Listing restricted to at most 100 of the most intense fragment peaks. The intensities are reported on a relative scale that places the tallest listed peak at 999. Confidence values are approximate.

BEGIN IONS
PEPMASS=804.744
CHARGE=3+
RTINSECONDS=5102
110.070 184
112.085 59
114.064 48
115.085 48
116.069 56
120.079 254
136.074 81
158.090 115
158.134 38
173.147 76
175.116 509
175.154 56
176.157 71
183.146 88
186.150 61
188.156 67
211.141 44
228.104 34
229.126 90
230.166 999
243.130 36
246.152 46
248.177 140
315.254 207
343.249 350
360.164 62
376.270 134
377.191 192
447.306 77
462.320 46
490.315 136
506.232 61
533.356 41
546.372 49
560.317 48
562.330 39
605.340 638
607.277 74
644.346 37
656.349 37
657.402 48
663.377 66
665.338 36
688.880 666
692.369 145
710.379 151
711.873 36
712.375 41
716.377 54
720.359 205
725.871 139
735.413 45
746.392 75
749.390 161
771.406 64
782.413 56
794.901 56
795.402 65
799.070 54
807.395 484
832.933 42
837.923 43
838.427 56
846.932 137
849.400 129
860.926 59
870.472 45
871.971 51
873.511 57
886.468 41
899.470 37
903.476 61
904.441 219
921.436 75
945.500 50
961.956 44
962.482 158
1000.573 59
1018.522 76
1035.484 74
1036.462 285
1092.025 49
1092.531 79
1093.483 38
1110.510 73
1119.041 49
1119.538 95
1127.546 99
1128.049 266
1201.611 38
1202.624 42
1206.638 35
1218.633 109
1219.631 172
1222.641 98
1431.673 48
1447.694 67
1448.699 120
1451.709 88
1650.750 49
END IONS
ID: [TMT6plex]-LFDSN[Deamidated]NDGK[TMT6plex]LELTEMAR
Match probability: 0.95
Lower-ranked matches: [TMT6plex]-LFDSNN[Deamidated]DGK[TMT6plex]LELTEMAR - 0.05
Localization is not certain.
Modified residues: a TMT 6/10/11-plex tag on the N-terminus, deamidation on N5 and a TMT 6/10/11-plex tag on K9; Calculated monoisotopic mass: 2411.2408 Da; Intensity explained: 64%; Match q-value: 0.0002; Source protein: Calbindin (Calb1, P12658); Location: 153-169; Organism: Mus musculus; Residues whose order the peaks leave open: none
Peak annotations for the leading candidate: 112.09 is Imm-R-NH3 | 120.08 is Imm-F | 158.09 is y1-NH3 | 175.12 is y1 | 229.13 is y2-NH3 | 230.17 is whole tag | 243.13 is internal LE | 246.15 is y2 | 315.25 is a1 | 343.25 is b1 | 360.16 is y3-NH3 | 377.19 is y3 | 462.32 is a2 | 490.32 is b2 | 506.23 is y4 | 605.34 is b3 | 607.28 is y5 | 644.35 is internal NDGK[TMT6plex] | 657.40 is internal GK[TMT6plex]LE | 688.88 is y10^2+ | 692.37 is b4 | 720.36 is y6 | 725.87 is b9^2+ | 746.39 is y11^2+ | 782.41 is b10^2+ | 794.90 is y12-NH3^2+ | 795.40 is y12-NH3^2+ iso1 | 799.07 is prec-NH3^3+ | 807.40 is b5 | 837.92 is b11-H2O^2+ | 838.43 is b11-NH3^2+ | 846.93 is b11^2+ | 849.40 is y7 | 860.93 is y13^2+ | 903.48 is b12^2+ | 904.44 is y14^2+ | 921.44 is b6 | 961.96 is y15^2+ | 962.48 is y8 | 1018.52 is b14^2+ | 1035.48 is y16^2+ | 1036.46 is b7 | 1093.48 is b8

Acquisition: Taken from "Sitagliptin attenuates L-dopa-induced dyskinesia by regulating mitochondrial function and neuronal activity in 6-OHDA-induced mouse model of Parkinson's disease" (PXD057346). Taxon: Mus musculus. The sample: run type: fraction series; material: striatum; mixed conditions: vehicle + L-dopa and sitagliptin + L-dopa; fraction: fraction 01. Digestion: trypsin. For these measurements the instrument was Orbitrap Exploris 240 and fragmentation was done by HCD.